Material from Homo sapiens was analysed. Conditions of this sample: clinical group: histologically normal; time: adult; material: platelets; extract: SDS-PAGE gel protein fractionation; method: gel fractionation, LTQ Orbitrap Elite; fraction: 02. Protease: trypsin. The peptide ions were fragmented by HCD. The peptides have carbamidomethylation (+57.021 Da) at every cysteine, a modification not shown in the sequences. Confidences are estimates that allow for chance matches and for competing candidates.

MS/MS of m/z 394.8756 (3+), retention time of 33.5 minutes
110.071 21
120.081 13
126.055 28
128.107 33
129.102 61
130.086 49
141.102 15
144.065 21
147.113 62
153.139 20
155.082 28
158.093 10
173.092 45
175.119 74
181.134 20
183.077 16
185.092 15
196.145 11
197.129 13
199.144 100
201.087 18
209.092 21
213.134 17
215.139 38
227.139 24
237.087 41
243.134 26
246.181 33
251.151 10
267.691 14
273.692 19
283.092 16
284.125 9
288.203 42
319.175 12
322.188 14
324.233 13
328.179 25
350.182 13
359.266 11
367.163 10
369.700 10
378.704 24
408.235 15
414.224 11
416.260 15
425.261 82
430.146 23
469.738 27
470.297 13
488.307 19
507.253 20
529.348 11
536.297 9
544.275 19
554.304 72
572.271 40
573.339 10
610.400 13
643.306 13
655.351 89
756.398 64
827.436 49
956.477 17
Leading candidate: (ac)-ALEATTEHIR
Probability: 99%
Calculated monoisotopic mass: 1181.6041 Da; Explained intensity: 56%; Protein: Talin-1 (TLN1, Q9Y490); Position in protein: 2145-2154; Organism: Homo sapiens; Measured neutral mass: 1181.605 Da
Labelled peaks: imm. H = 110.071, int AT-H2O = 155.082, y1-NH3 = 158.093, int AT = 173.092, y1 = 175.119, int EA-H2O = 183.077, a2 = 199.144, int EA = 201.087, y3²⁺ = 213.134, int LE-CO = 215.139, b2 = 227.139, int LE = 243.134, int HI = 251.151, y2 = 288.203, y5-H2O²⁺ = 319.175, y5²⁺ = 328.179, y6-H2O²⁺ = 369.700, y6²⁺ = 378.704, y3-NH3 = 408.235, y7²⁺ = 414.224, y3 = 425.261, y8-H2O²⁺ = 469.738, y4-H2O = 536.297, y4 = 554.304, y5 = 655.351, y6 = 756.398, y7 = 827.436, y8 = 956.477